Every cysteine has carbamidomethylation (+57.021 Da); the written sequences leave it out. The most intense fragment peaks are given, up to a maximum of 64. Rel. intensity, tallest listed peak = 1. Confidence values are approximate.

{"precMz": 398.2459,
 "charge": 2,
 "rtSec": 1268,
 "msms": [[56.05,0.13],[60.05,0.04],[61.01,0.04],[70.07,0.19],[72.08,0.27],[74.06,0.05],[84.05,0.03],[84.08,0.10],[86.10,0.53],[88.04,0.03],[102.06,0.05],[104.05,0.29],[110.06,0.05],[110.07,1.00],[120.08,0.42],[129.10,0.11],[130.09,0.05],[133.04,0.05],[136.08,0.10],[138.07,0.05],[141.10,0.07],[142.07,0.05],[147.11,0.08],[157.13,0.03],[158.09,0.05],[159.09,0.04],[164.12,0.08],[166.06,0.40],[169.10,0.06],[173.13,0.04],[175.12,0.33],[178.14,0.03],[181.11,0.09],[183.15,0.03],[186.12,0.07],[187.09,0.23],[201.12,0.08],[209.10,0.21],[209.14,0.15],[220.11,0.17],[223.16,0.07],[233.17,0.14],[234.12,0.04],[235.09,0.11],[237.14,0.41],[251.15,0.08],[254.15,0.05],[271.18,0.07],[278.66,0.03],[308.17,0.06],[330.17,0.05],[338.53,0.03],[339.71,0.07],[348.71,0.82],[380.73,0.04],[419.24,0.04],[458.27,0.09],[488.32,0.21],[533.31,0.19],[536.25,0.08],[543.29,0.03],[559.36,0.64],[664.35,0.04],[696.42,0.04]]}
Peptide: VHASLLR
Probability correct: 90%
Also possible: none in contention
Modified residues: none | Molecular formula: C35H62N12O9 | Theoretical neutral mass: 794.4763 Da | Matched intensity: 55% | Cleavages seen: 4 of 6
Fragment ions:
- Imm-S, 60.05
- Imm-V, 72.08
- Imm-L/I, 86.10
- Imm-H, 110.07
- y1-NH3+, 158.09
- internal-SL-CO, 173.13
- y1+, 175.12
- internal-HA-CO, 181.11
- internal-SL, 201.12
- internal-HA, 209.10
- a2+, 209.14
- b2+, 237.14
- y2-NH3+, 271.18
- b3+, 308.17
- y6-H2O++, 339.71
- y6++, 348.71
- y4+, 488.32
- y5+, 559.36
- y6+, 696.42

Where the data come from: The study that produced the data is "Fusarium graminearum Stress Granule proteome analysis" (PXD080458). The sample was prepared from Fusarium graminearum. Recorded for this sample: extract: stress granule-enriched fraction. The proteins were cleaved with trypsin. For these measurements the instrument was Q Exactive.